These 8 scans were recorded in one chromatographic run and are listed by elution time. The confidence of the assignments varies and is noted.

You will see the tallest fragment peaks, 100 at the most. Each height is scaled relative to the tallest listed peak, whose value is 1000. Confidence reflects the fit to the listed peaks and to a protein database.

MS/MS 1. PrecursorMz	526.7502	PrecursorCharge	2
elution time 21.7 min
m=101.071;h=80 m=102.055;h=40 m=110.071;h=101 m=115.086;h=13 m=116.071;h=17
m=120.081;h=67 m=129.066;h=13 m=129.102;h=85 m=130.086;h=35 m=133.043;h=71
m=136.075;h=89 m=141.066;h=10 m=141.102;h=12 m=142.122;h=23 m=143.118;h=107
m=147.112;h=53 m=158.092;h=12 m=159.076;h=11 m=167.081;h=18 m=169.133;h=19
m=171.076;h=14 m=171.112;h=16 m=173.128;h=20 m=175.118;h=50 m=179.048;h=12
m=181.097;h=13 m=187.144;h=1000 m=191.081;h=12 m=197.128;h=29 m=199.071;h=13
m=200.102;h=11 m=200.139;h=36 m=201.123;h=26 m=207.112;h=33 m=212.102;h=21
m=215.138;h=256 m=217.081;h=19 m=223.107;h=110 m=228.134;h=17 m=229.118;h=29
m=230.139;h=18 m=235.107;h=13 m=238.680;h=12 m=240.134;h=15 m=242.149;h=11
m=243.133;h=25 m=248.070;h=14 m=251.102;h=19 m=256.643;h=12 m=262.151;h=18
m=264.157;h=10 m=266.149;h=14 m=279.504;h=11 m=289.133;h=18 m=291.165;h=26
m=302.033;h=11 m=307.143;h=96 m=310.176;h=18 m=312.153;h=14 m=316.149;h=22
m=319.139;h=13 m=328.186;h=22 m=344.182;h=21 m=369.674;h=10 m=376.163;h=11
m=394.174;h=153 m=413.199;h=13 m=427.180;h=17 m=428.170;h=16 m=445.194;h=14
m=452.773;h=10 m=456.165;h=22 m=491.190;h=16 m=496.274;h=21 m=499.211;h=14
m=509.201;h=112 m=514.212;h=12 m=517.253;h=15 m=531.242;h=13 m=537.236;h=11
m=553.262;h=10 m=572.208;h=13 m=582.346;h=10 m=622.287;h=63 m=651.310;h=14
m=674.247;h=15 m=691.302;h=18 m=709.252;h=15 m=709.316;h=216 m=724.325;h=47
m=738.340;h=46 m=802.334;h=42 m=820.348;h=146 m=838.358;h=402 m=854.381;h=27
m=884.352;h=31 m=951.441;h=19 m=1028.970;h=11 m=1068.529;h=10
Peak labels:
147.112: y1
307.143: y2
394.174: y3
509.201: y4
622.287: y5
709.316: y6
838.358: y7
951.441: y8
215.138: b2
344.182: b3
129.102: y1-H2O
130.086: y1-NH3
289.133: y2-H2O
376.163: y3-H2O
491.190: y4-H2O
691.302: y6-H2O
820.348: y7-H2O
197.128: b2-H2O
413.199: b4-H2O
187.144: a2
173.128: internal-SL-CO
199.071: internal-ES-H2O
201.123: internal-SL
217.081: internal-ES
229.118: internal-LD
243.133: internal-LE
248.070: internal-SC[Carbamidomethyl]
316.149: internal-SLD
445.194: internal-ESLD
102.055: E immonium
133.043: C(cam) immonium
Putative peptide: TLESLDSC[Carbamidomethyl]K
Estimated probability: 0.99

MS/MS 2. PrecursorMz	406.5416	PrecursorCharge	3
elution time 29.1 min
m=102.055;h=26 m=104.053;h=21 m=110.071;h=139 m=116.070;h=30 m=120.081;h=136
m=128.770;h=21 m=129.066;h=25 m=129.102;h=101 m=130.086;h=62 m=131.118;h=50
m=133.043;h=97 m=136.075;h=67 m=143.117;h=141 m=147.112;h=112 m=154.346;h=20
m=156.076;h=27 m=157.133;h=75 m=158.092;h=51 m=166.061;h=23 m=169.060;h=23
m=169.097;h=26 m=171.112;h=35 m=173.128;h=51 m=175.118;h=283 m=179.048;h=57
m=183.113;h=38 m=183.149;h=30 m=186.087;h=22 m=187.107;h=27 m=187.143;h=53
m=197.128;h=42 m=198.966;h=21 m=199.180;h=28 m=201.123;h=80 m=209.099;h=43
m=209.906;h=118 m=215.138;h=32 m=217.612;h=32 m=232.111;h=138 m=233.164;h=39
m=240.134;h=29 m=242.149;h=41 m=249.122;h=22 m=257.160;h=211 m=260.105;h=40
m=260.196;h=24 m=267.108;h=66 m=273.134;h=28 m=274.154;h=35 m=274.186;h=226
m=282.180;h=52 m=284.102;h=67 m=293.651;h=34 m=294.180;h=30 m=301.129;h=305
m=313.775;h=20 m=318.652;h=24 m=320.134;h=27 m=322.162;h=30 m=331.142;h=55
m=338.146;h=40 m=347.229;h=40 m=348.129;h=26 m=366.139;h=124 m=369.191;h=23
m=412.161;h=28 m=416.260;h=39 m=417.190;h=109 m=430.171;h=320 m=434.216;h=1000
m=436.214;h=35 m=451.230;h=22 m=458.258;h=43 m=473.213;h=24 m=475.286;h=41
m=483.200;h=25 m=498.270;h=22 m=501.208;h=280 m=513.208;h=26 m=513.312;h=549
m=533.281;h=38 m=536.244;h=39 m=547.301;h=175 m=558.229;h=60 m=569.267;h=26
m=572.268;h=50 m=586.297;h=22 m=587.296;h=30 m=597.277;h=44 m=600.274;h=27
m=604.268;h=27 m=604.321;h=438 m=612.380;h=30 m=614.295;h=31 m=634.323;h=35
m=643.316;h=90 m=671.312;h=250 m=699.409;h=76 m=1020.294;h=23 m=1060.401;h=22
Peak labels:
175.118: y1
274.186: y2
434.216: y3
217.612: y3²⁺
547.301: y4
274.154: y4²⁺
604.321: y5
301.129: b2
430.171: b3
501.208: b4
614.295: b5
671.312: b6
158.092: y1-NH3
257.160: y2-NH3
417.190: y3-NH3
209.099: y3-NH3²⁺
587.296: y5-NH3
412.161: b3-H2O
483.200: b4-H2O
273.134: a2
473.213: a4
586.297: a5
643.316: a6
143.117: internal-LG-CO
171.112: internal-LG
232.111: internal-C[Carbamidomethyl]V-CO
242.149: internal-ALG
260.105: internal-C[Carbamidomethyl]V
267.108: internal-HE
320.134: internal-HEA-H2O
331.142: internal-GLC[Carbamidomethyl]
338.146: internal-HEA
451.230: internal-HEAL
102.055: E immonium
110.071: H immonium
133.043: C(cam) immonium
136.075: Y immonium
Putative peptide: YHEALGLC[Carbamidomethyl]VR
Estimated probability: 0.99

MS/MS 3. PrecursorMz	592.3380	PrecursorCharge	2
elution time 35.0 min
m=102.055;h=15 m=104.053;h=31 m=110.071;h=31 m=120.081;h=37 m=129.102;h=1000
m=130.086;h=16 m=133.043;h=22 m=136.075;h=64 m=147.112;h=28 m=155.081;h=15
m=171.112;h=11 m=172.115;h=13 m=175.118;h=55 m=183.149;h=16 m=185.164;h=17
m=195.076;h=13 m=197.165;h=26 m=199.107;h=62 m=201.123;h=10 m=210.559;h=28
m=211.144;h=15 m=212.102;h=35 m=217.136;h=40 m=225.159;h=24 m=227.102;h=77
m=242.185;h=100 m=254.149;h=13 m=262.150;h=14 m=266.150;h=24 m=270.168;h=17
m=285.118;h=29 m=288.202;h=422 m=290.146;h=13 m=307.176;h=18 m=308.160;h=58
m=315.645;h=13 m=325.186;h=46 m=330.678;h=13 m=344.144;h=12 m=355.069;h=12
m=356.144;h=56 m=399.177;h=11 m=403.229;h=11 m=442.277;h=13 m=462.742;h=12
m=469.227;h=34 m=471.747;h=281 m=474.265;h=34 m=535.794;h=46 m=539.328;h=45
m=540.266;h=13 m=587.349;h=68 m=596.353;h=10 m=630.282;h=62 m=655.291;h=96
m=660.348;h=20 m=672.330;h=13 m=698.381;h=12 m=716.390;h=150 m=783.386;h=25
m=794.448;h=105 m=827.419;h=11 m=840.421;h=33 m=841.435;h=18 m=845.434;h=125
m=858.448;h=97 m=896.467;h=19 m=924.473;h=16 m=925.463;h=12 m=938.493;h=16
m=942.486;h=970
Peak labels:
175.118: y1
288.202: y2
403.229: y3
474.265: y4
587.349: y5
716.390: y6
845.434: y7
942.486: y8
471.747: y8²⁺
535.794: y9²⁺
242.185: b2
896.467: b8
698.381: y6-H2O
827.419: y7-H2O
924.473: y8-H2O
925.463: y8-NH3
462.742: y8-H2O²⁺
225.159: b2-NH3
199.107: internal-PE-CO
227.102: internal-PE
356.144: internal-PEE
469.227: internal-PEEL
540.266: internal-PEELA
655.291: internal-PEELAD
102.055: E immonium
Putative peptide: LKPEELADLR
Estimated probability: 0.99

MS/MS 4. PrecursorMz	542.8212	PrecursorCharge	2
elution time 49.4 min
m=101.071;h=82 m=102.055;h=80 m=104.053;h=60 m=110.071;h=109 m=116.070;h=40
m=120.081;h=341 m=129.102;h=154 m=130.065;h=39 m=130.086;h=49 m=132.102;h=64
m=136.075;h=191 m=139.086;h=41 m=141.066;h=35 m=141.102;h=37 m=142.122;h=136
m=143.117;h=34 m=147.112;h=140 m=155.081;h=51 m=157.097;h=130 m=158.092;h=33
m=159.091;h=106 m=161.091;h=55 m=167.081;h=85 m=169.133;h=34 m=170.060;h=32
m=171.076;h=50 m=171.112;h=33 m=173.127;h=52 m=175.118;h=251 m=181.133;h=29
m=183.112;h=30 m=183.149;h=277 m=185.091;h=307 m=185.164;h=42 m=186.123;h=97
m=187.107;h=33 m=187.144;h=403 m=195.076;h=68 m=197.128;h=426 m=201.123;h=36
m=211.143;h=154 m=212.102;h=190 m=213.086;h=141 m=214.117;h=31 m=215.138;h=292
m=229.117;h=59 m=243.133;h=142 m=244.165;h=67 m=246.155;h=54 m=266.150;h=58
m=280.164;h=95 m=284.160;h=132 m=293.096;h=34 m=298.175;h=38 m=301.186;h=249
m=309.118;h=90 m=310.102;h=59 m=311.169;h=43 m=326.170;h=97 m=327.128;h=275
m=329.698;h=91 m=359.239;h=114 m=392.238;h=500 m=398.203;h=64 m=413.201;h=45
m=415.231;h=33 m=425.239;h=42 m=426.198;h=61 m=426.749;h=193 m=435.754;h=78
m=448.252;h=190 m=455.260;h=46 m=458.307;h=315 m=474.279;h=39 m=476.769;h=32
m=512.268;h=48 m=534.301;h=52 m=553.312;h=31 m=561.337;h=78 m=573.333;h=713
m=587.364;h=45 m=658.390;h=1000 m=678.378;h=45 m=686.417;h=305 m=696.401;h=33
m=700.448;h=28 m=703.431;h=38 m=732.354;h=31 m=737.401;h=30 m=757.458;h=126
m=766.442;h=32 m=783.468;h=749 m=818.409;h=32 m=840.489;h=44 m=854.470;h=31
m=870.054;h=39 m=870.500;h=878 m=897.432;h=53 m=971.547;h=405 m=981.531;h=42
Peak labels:
175.118: y1
246.155: y2
359.239: y3
458.307: y4
573.333: y5
686.417: y6
783.468: y7
392.238: y7²⁺
870.500: y8
435.754: y8²⁺
971.547: y9
215.138: b2
158.092: y1-NH3
766.442: y7-NH3
426.749: y8-H2O²⁺
197.128: b2-H2O
284.160: b3-H2O
187.144: a2
534.301: precursor-NH3²⁺
157.097: internal-SP-CO
167.081: internal-SP-H2O
183.149: internal-PI-CO
185.091: internal-SP
201.123: internal-ID-CO
211.143: internal-PI
229.117: internal-ID
280.164: internal-SPI-H2O
298.175: internal-SPI
326.170: internal-PID
413.201: internal-SPID
425.239: internal-PIDV
Putative peptide: ITSPIDVIAR
Estimated probability: 0.99
Probable co-eluting peptide: DPNVPLFGPK (2+, m/z 542.30): y1 147.112, b2 213.086, y2 244.165, y3 301.186, b3 327.128, b4 426.198, y4 448.252, y5 561.337, y6 658.390, y7 757.458

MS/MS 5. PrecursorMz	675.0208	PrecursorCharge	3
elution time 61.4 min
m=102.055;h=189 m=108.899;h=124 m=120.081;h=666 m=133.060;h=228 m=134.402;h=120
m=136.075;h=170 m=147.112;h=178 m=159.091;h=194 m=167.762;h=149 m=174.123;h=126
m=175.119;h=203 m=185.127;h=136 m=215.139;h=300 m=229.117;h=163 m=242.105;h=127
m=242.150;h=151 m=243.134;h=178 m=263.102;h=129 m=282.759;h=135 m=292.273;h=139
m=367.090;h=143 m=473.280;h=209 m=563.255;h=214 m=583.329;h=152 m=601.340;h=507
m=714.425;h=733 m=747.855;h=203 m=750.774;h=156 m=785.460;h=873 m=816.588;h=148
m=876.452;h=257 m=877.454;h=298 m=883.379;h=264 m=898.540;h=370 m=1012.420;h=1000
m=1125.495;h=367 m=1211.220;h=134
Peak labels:
175.119: y1
473.280: y4
601.340: y5
714.425: y6
785.460: y7
898.540: y8
883.379: b8
1012.420: b9
1125.495: b10
563.255: b10²⁺
185.127: internal-LA
215.139: internal-EL-CO
242.150: internal-LQ
243.134: internal-EL
102.055: E immonium
Putative peptide: ATHLSEDEELLALQNALR
Estimated probability: 0.90

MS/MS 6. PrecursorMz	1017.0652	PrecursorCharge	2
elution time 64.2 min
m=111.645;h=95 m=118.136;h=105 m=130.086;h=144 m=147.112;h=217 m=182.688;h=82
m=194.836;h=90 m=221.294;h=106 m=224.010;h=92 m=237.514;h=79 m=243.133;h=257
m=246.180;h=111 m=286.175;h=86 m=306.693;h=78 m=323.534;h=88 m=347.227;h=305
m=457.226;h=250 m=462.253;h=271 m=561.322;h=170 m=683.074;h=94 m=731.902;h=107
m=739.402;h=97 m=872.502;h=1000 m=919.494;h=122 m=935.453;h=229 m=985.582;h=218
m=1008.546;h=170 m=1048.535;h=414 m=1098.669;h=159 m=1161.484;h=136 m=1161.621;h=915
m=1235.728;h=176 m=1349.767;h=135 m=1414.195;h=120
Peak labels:
147.112: y1
246.180: y2
347.227: y3
462.253: y4
561.322: y5
872.502: y8
985.582: y9
1098.669: y10
1235.728: y11
1349.767: y12
243.133: b2
457.226: b4
935.453: b8
1048.535: b9
1161.621: b10
130.086: y1-NH3
1008.546: precursor-NH3²⁺
Putative peptide: IEVDVQNHLIPTLVDTVK
Estimated probability: 0.99

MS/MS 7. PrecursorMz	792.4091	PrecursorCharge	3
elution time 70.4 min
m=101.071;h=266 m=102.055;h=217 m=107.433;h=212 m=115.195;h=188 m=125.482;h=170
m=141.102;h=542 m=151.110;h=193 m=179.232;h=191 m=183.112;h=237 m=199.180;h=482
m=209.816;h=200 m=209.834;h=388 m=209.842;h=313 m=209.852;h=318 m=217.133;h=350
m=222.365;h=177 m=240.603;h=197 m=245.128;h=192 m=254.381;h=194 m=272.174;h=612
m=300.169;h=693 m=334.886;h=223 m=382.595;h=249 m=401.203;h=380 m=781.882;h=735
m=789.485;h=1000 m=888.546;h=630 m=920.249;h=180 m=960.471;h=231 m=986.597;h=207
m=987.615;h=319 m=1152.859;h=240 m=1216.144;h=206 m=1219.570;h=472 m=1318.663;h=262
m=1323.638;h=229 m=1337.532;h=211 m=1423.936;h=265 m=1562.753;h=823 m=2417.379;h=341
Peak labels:
1219.570: y12
1562.753: y15
781.882: y15²⁺
300.169: b2
401.203: y7-NH3²⁺
272.174: a2
102.055: E immonium
Putative peptide: IWLESALPFVGSDAAGEEIKDK
Estimated probability: 0.60
Not ruled out: anything else, 0.40

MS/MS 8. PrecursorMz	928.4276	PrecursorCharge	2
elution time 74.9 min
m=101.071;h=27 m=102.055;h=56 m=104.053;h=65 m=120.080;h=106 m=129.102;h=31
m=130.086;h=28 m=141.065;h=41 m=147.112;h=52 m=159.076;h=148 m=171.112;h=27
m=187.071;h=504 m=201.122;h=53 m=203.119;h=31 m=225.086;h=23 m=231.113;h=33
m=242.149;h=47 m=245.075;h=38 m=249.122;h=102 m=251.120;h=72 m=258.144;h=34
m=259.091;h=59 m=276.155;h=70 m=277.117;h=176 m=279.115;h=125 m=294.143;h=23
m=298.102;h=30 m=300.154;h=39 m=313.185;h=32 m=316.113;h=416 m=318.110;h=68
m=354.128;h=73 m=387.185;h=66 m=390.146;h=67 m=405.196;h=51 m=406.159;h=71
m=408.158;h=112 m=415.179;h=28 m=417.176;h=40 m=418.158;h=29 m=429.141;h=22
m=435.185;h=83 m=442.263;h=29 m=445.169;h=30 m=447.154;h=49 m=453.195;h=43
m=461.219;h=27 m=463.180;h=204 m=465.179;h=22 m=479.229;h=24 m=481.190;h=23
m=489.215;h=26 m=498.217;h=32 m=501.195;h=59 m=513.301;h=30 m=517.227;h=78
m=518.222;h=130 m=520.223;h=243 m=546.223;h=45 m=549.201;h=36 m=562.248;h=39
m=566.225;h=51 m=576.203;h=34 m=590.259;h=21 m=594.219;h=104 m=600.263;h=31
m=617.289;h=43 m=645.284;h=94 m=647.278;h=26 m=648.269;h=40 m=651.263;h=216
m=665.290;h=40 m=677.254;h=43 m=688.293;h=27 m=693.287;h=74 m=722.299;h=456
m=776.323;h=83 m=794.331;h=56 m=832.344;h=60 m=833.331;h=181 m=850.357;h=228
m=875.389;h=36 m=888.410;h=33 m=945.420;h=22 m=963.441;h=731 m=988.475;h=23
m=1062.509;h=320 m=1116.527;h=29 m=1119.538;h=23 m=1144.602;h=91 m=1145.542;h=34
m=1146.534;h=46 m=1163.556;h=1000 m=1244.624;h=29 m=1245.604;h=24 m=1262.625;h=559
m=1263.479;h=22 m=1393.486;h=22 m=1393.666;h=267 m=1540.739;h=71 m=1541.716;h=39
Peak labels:
147.112: y1
276.155: y2
405.196: y3
520.223: y4
651.263: y5
722.299: y6
850.357: y7
963.441: y8
1062.509: y9
1163.556: y10
1262.625: y11
1393.666: y12
1540.739: y13
187.071: b2
316.113: b3
463.180: b4
594.219: b5
693.287: b6
794.331: b7
129.102: y1-H2O
130.086: y1-NH3
258.144: y2-H2O
387.185: y3-H2O
832.344: y7-H2O
833.331: y7-NH3
1145.542: y10-H2O
1146.534: y10-NH3
1244.624: y11-H2O
1245.604: y11-NH3
298.102: b3-H2O
445.169: b4-H2O
776.323: b7-H2O
875.389: b8-H2O
988.475: b9-H2O
1116.527: b10-H2O
159.076: a2
435.185: a4
566.225: a5
665.290: a6
201.122: internal-VT
203.119: internal-MV-CO
231.113: internal-MV
242.149: internal-LQ
245.075: internal-DE
249.122: internal-EF-CO
251.120: internal-FM-CO
259.091: internal-EE
277.117: internal-EF
279.115: internal-FM
313.185: internal-LQA
318.110: internal-AMD
390.146: internal-EFM-H2O
406.159: internal-EEF
408.158: internal-EFM
442.263: internal-TVLQ
447.154: internal-AMDE
479.229: internal-FMVT
101.071: Q immonium
102.055: E immonium
104.053: M immonium
120.080: F immonium
Putative peptide: GEEFMVTVLQAMDEEK
Estimated probability: 0.99

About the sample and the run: Sample organism: Actinia fragacea. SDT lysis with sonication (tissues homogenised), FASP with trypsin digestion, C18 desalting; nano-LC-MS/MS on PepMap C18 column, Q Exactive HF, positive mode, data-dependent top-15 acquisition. Proteins were subjected to digestion with trypsin. Mass spectrometer used: Q Exactive HF.